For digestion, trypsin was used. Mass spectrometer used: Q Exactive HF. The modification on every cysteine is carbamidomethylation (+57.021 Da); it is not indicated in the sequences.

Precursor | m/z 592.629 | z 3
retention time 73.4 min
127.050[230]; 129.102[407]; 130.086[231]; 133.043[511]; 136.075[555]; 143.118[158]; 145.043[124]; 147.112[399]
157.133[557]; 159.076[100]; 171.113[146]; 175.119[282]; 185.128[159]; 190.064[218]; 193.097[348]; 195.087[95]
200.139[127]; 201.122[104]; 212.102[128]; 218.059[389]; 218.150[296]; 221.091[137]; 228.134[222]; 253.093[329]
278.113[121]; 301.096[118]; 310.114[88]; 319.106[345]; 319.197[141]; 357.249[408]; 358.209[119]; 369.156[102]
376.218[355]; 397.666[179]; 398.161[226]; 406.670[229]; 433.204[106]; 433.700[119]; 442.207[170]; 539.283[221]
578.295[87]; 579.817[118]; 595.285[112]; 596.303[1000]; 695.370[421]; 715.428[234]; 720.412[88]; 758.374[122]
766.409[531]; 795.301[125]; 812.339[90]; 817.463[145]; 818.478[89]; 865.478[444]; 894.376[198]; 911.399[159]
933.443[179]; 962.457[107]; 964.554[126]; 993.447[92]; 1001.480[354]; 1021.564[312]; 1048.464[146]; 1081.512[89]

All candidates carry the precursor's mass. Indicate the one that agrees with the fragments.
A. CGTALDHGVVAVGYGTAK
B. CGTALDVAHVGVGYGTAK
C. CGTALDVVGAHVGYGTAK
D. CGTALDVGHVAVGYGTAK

Candidate A. A count of matched b and y ions gives 18 for A, 11 for B, 11 for C and 14 for D.

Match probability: 99%
Fragment annotation: 147.112 (y1+), 218.150 (y2+), 319.197 (y3+), 376.218 (y4+), 539.283 (y5+), 596.303 (y6+), 695.370 (y7+), 766.409 (y8+), 865.478 (y9+), 964.554 (y10+), 1021.564 (y11+), 579.817 (y12++), 218.059 (b2+), 319.106 (b3+), 812.339 (b8+), 406.670 (b8++), 911.399 (b9+), 1081.512 (b11+), 129.102 (y1-H2O+), 130.086 (y1-NH3+), 200.139 (y2-H2O+), 201.122 (y2-NH3+), 358.209 (y4-H2O+), 578.295 (y6-H2O+), 301.096 (b3-H2O+), 369.156 (b7-H2O++), 397.666 (b8-H2O++), 133.043 (a1+), 190.064 (a2+), 143.118 (int(VA-CO)), 157.133 (int(AL-CO)), 159.076 (int(GT)), 171.113 (int(VA)), 185.128 (int(AL)), 193.097 (int(GY-CO)), 195.087 (int(HG)), 221.091 (int(GY)), 228.134 (int(AVG)), 253.093 (int(DH)), 278.113 (int(GYG)), 310.114 (int(DHG)), 136.075 (imm Y)